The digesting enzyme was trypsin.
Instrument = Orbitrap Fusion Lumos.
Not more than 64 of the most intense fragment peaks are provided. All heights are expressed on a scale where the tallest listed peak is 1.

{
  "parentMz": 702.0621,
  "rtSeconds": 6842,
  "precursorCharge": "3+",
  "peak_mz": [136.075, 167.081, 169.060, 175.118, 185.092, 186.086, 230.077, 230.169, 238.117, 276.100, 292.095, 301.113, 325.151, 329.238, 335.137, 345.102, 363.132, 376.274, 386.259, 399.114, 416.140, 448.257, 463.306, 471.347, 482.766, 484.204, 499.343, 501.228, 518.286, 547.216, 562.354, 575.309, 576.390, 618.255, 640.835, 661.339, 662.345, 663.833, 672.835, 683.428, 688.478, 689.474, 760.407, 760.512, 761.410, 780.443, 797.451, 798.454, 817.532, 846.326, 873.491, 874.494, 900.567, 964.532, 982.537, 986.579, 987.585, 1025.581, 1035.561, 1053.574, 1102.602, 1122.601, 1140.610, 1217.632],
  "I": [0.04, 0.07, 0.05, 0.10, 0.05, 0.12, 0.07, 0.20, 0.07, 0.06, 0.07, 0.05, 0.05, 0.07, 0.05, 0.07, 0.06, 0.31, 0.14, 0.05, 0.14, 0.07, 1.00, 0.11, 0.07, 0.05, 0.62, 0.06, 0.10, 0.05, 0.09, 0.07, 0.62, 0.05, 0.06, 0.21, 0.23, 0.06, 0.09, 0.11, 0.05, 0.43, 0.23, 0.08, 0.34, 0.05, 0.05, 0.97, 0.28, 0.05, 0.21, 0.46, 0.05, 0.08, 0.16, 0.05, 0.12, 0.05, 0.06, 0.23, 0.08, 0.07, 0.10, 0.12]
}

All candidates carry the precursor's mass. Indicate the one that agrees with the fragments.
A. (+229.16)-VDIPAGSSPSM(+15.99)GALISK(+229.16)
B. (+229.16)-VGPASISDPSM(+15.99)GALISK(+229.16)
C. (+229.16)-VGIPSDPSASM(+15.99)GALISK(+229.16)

C, sequence (+229.16)-VGIPSDPSASM(+15.99)GALISK(+229.16). Count of matched b and y ions: 9 for A, 10 for B and 14 for C.

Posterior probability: 0.99
Peak annotations:
* 376.274 = y1
* 463.306 = y2
* 576.390 = y3
* 689.474 = y4
* 760.512 = y5
* 817.532 = y6
* 329.238 = b1
* 386.259 = b2
* 499.343 = b3
* 683.428 = b5
* 798.454 = b6
* 982.537 = b8
* 1053.574 = b9
* 1140.610 = b10
* 900.567 = y7-CH4SO
* 780.443 = b6-H2O
* 964.532 = b8-H2O
* 1035.561 = b9-H2O
* 1122.601 = b10-H2O
* 471.347 = a3
* 1025.581 = a9
* 167.081 = int PS-H2O
* 185.092 = int PS
* 276.100 = int M(+15.99)GA
* 292.095 = int SM(+15.99)G
* 363.132 = int ASM(+15.99)G
* 484.204 = int PSDPS
* 547.216 = int PSASM(+15.99)G
* 230.169 = tag ion